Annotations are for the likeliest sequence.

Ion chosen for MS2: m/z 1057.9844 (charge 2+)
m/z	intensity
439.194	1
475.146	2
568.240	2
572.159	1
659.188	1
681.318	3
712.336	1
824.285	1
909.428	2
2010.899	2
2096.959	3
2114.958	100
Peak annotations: y5 (712.34), b4 (439.19), b5 +E (568.24), b6 +I (681.32), b8 +VE (909.43), precursor (2114.96)
Suggested sequence: THEAEIVEGENH(cam)TYC(cam)IR, 30% or THEAEIVEGE(cam)NHTYC(cam)IR, 10% or another sequence or form, 60%
Too few site-determining ions to place the modification firmly.
Observed mass: 2113.954 Da

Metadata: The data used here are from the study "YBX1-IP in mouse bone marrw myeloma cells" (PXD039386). Species of origin: Mus musculus. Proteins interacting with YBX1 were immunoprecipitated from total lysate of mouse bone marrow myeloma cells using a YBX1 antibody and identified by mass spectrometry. Recorded for this sample: material: bone marrow myeloma cells; treatment: immunoprecipitation with anti-YBX1 antibody; extract: YBX1 immunoprecipitate, in-gel trypsin digest. Proteolysis: trypsin. MS instrument: Q Exactive HF | fragmentation: CID.